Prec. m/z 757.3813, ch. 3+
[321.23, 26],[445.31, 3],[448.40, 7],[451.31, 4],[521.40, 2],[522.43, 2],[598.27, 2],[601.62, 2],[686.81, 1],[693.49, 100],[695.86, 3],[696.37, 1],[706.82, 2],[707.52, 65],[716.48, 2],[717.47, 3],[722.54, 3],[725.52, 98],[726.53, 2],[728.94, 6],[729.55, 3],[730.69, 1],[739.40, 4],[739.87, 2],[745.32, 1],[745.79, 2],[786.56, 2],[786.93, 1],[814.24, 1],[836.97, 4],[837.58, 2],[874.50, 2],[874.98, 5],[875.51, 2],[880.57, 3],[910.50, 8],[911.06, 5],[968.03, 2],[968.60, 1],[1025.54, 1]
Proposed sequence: (+304.21)-LADLYGSK(+304.21)DTFDDDS (90%)
Mods: a TMTpro tag on the N-terminus and a TMTpro tag on K8
Formula: C87[13C]14H154N18[15N]4O36
Mass error: -1.2 ppm
Backbone bonds with an ion: 5 of 14
From protein: Cadherin-11 (CDH11, P55287)
Residues: 782-796
Organism: Homo sapiens
Precursor neutral mass: 2269.122 Da
Residues the ladder does not order: L1-L4, G6-K8, D9-T10, D12-S15
Ions assigned:
[321.23, 26] ?,[445.31, 3] ?,[448.40, 7] ?,[451.31, 4] y4,[521.40, 2] ?,[522.43, 2] ?,[598.27, 2] y5,[601.62, 2] ?,[686.81, 1] ?,[693.49, 100] ?,[695.86, 3] y10²⁺,[696.37, 1] ?,[706.82, 2] ?,[707.52, 65] ?,[716.48, 2] ?,[717.47, 3] b4,[722.54, 3] ?,[725.52, 98] ?,[726.53, 2] ?,[728.94, 6] b8²⁺,[729.55, 3] ?,[730.69, 1] ?,[739.40, 4] ?,[739.87, 2] ?,[745.32, 1] ?,[745.79, 2] ?,[786.56, 2] ?,[786.93, 1] ?,[814.24, 1] ?,[836.97, 4] b10²⁺,[837.58, 2] ?,[874.50, 2] ?,[874.98, 5] ?,[875.51, 2] ?,[880.57, 3] b5,[910.50, 8] b11²⁺,[911.06, 5] ?,[968.03, 2] ?,[968.60, 1] ?,[1025.54, 1] ?

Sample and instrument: organism=Homo sapiens. The proteins were cleaved with trypsin. Fragmentation was carried out by CID, with Orbitrap Fusion Lumos as the instrument. The fragment scans are low resolution (about ±0.5 m/z).